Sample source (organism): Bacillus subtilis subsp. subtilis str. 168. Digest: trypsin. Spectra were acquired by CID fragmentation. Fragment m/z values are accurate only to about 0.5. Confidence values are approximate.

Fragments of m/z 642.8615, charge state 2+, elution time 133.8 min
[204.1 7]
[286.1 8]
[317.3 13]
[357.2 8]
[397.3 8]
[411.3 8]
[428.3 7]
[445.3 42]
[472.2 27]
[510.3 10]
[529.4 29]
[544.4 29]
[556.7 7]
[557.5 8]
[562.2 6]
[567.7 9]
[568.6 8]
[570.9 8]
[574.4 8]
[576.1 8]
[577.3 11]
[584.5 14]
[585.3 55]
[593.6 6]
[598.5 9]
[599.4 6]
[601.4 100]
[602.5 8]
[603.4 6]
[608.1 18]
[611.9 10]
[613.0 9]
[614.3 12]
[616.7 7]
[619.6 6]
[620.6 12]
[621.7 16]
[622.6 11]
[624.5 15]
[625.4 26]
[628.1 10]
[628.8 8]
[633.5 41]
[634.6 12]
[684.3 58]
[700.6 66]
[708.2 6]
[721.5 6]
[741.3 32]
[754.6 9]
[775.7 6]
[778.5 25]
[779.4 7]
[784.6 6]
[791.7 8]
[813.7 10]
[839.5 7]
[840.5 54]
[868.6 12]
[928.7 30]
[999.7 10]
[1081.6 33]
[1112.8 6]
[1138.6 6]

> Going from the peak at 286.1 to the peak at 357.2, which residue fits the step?
The interval measures 71.1 and matches alanine (A), residue mass 71.0.

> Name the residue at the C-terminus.
Lysine, K.

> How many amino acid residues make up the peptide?
Residues: 12.

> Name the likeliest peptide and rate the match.
1) (carb)-EIADIVGVQLGK: very likely

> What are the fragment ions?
[(601.4, "y6"), (700.6, "y7"), (684.3, "b6"), (585.3, "b5"), (840.5, "b8"), (445.3, "y4"), (633.5, "parent-H2O(2+)"), (1081.6, "b10"), (741.3, "b7"), (928.7, "y9"), (544.4, "y5"), (472.2, "b4"), (584.5, "y6-NH3"), (317.3, "y3"), (813.7, "y8"), (999.7, "y10"), (602.5, "y6 iso1"), (357.2, "b3"), (286.1, "b2"), (428.3, "y4-NH3"), (204.1, "y2"), (1138.6, "b11"), (1112.8, "y11")]